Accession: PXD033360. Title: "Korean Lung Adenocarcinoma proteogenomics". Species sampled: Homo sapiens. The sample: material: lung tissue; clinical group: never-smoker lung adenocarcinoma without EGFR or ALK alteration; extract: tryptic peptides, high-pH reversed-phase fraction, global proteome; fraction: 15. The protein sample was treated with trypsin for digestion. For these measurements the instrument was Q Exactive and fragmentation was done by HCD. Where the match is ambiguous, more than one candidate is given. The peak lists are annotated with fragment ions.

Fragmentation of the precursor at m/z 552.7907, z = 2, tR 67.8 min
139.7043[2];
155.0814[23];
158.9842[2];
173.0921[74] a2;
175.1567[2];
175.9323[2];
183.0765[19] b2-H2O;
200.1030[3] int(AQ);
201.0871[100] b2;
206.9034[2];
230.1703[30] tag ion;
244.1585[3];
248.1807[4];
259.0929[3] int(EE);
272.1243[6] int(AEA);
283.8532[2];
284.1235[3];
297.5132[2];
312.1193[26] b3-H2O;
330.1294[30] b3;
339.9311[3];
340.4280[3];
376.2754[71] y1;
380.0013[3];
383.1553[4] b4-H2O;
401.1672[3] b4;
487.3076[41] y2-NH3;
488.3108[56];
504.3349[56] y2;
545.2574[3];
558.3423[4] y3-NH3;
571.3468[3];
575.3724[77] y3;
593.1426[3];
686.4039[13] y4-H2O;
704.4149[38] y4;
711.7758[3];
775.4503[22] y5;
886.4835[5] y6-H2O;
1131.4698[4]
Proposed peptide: AEEAEAQK(tmt), probability 99%
Calculated monoisotopic mass: 1103.5662 Da
Precursor error: +0.6 ppm
Intensity explained: 83%
Cleavages seen: 6 of 7
Source protein: Plectin (PLEC, Q15149)
Taxon: Homo sapiens
Observed mass: 1103.567 Da
Order not shown by the fragments: A1-E2